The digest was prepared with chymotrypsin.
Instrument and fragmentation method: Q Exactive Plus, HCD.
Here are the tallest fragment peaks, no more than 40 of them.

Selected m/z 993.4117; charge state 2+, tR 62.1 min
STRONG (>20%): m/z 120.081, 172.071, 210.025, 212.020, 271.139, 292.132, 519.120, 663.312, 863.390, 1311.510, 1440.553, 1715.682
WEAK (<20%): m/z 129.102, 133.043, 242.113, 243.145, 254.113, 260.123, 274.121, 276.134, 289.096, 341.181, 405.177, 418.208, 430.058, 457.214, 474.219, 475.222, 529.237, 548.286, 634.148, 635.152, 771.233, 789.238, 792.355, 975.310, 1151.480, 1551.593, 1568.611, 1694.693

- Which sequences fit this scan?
  NGVFQEC(cam)C(cam)QAEDKGAC(cam)L
Estimated confidence: 99%

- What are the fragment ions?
  120.081 immonium F | 133.043 immonium C(cam) | 172.071 b2 | 243.145 a3 | 254.113 b3-NH3 | 271.139 b3 | 274.121 y2-H2O | 276.134 internal FQ | 289.096 internal C(cam)Q | 292.132 y2 | 405.177 internal FQE | 418.208 b4 | 529.237 b5-NH3 | 548.286 y5 | 663.312 y6 | 792.355 y7 | 863.390 y8 | 1151.480 y10 | 1311.510 y11 | 1440.553 y12 | 1551.593 y13-NH3 | 1568.611 y13 | 1694.693 b15 | 1715.682 y14

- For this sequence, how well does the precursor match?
  The expected m/z is 993.4111, making the error +0.6 ppm.

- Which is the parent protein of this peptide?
  Albumin (ALB, P02769, Bos taurus), residues 185 to 201.

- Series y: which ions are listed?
  y2, y5, y6, y7, y8, y10, y11, y12, y13 and y14.